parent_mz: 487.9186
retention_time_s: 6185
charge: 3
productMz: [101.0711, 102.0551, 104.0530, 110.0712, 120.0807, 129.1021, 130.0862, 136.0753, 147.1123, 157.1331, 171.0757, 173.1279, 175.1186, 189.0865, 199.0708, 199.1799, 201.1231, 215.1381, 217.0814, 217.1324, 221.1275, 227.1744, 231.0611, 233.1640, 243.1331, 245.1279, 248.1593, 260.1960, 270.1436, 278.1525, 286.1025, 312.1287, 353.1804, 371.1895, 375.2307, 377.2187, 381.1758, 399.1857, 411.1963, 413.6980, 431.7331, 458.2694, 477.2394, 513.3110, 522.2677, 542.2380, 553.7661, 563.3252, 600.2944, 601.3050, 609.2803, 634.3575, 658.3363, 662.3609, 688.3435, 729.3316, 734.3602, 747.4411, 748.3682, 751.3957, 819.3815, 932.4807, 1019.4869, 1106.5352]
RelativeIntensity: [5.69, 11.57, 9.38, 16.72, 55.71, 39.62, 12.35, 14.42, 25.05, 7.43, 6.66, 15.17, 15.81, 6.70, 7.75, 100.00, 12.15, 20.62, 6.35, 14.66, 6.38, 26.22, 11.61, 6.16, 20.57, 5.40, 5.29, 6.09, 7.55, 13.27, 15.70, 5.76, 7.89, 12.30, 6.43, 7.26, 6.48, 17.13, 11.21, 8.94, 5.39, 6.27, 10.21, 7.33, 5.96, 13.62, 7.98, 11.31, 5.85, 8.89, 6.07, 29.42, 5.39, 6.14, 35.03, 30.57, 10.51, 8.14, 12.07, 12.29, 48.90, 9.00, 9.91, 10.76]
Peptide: ILESSIMSSHVMK (near certain)
Modified residues: none; Molecular formula: C62H108N16O20S2; Calculated mass: 1460.7367 Da; Precursor mass error: -1.9 ppm; Intensity explained: 45%; Protein match: Protein SON (SON, P18583); Species: Homo sapiens; Measured neutral mass: 1460.734 Da
Assigned peaks: E immonium at 102.0551; M immonium at 104.0530; H immonium at 110.0712; y1-H2O at 129.1021; y1-NH3 at 130.0862; y1 at 147.1123; a2 at 199.1799; b2 at 227.1744; y2 at 278.1525; int SSH at 312.1287; y3 at 377.2187; int SSHV at 411.1963; y10++ at 553.7661; y5 at 601.3050; y11-H2O++ at 609.2803; y6 at 688.3435; y7 at 819.3815; y8 at 932.4807; y9 at 1019.4869; y10 at 1106.5352

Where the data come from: The sample was prepared from Homo sapiens. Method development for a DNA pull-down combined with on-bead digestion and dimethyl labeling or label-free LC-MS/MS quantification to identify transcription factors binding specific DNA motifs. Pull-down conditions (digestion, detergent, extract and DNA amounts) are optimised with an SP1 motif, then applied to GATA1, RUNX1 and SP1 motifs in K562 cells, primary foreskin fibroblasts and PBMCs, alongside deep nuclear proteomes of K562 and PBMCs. Sample conditions: strain: K562; treatment: none (nuclear proteome); extract: nuclear extract, FASP digest; method: label-free, SAX fractionation; fraction: SAX pH 8. Ion dissociation was performed by HCD.